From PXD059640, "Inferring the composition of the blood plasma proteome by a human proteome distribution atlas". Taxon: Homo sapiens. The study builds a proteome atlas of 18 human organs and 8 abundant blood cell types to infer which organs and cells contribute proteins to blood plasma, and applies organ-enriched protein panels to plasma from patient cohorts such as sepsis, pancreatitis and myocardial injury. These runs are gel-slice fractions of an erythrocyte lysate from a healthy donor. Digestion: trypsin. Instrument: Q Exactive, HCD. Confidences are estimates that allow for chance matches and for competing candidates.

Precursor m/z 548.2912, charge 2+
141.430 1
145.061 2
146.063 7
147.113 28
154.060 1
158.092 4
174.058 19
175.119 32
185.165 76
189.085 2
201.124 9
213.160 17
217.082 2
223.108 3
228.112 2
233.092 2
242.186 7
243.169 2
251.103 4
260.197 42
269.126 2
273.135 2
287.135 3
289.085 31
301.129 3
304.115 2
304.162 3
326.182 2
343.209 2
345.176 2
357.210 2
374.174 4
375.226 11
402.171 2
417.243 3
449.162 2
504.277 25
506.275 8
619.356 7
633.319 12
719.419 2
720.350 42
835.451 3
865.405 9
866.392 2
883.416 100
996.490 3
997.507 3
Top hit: VIYSESLER 90%
Monoisotopic mass: 1094.5608 Da
Share of listed intensity explained: 64%
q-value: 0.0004
From protein: Intercellular adhesion molecule 4 (ICAM4, Q14773)
Species: Homo sapiens
Residues whose order the peaks leave open: none
Peak annotations: 883.416: y(7); 185.165: a(2); 720.350: y(6); 175.119: y(1); 504.277: y(4); 213.160: b(2); 633.319: y(5); 201.124: SL internal; 865.405: y(7)-H2O; 251.103: YS internal; 158.092: y(1)-NH3; 223.108: YS-CO internal; 287.135: y(2)-NH3; 996.490: y(8); 304.162: y(2); 417.243: y(3); 217.082: SE internal; 866.392: y(7)-NH3; 233.092: YS-H2O internal; 189.085: SE-CO internal; 304.115: SES internal